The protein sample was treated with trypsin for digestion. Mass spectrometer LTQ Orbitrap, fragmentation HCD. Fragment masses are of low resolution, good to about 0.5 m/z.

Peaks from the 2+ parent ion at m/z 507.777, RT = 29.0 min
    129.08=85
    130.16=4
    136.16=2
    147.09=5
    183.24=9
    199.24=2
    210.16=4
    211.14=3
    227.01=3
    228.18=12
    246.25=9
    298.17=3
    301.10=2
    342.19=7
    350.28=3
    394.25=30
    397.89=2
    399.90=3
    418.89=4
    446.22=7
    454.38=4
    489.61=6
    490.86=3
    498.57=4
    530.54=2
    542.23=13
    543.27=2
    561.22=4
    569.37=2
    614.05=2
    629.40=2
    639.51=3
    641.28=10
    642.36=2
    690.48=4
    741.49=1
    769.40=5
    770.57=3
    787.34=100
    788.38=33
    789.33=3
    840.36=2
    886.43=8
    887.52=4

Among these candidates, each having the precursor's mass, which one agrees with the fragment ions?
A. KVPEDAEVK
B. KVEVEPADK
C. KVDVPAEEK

A
The matched b and y ions number 12 for A, 6 for B and 5 for C.

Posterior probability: 99%
Peak assignments: 147.09 (y1) | 246.25 (y2) | 446.22 (y4) | 561.22 (y5) | 787.34 (y7) | 394.25 (y7^2) | 886.43 (y8) | 228.18 (b2) | 454.38 (b4) | 569.37 (b5) | 129.08 (y1-H2O) | 210.16 (b2-H2O) | 788.38 (y7 13C) | 887.52 (y8 13C)